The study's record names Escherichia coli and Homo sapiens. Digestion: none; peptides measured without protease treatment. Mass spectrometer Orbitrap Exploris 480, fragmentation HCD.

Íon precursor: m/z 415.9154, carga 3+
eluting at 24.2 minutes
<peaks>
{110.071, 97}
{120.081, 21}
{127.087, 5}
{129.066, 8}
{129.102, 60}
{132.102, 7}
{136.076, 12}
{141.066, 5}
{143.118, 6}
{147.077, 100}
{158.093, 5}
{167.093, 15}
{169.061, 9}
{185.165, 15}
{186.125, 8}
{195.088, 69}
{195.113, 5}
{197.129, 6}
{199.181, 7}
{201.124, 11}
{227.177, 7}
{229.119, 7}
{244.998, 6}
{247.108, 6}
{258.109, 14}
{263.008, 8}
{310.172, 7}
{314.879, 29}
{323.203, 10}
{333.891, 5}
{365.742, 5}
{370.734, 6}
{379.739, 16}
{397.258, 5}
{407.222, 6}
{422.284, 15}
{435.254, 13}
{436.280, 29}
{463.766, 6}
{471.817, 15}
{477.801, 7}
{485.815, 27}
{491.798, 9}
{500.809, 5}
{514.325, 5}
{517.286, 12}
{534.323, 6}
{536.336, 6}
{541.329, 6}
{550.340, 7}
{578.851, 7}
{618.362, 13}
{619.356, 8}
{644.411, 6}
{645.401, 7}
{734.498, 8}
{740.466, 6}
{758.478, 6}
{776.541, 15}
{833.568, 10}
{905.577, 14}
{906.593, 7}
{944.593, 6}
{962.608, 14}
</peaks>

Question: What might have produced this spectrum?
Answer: HGPPKKILVEGA
Reliability: confident

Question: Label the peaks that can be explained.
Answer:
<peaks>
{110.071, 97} immonium H
{120.081, 21} none
{127.087, 5} none
{129.066, 8} y2-H2O
{129.102, 60} none
{132.102, 7} none
{136.076, 12} none
{141.066, 5} none
{143.118, 6} none
{147.077, 100} y2
{158.093, 5} none
{167.093, 15} a2
{169.061, 9} none
{185.165, 15} none
{186.125, 8} none
{195.088, 69} b2
{195.113, 5} int. PP
{197.129, 6} none
{199.181, 7} int. IL-CO
{201.124, 11} int. VE-CO
{227.177, 7} int. IL
{229.119, 7} int. VE
{244.998, 6} none
{247.108, 6} none
{258.109, 14} y3-H2O
{263.008, 8} none
{310.172, 7} none
{314.879, 29} none
{323.203, 10} none
{333.891, 5} none
{365.742, 5} none
{370.734, 6} b7-H2O^2
{379.739, 16} b7^2
{397.258, 5} none
{407.222, 6} none
{422.284, 15} none
{435.254, 13} none
{436.280, 29} b8^2
{463.766, 6} none
{471.817, 15} none
{477.801, 7} y9^2
{485.815, 27} b9^2
{491.798, 9} none
{500.809, 5} none
{514.325, 5} none
{517.286, 12} b5
{534.323, 6} none
{536.336, 6} none
{541.329, 6} b10-H2O^2
{550.340, 7} b10^2
{578.851, 7} b11^2
{618.362, 13} none
{619.356, 8} none
{644.411, 6} none
{645.401, 7} none
{734.498, 8} none
{740.466, 6} b7-H2O
{758.478, 6} b7
{776.541, 15} none
{833.568, 10} none
{905.577, 14} none
{906.593, 7} none
{944.593, 6} none
{962.608, 14} none
</peaks>

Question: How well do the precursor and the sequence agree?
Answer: Error +0.2 ppm vs. calculated m/z 415.9153.

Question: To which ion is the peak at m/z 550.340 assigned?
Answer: The signal at m/z 550.340 corresponds to b10^2, namely the first 10 residues (HGPPKKILVE), charge 2+.

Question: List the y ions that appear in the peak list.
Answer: y2 and y9.

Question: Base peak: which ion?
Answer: m/z 147.077 represents y2, namely the last 2 residues (GA), charge 1+.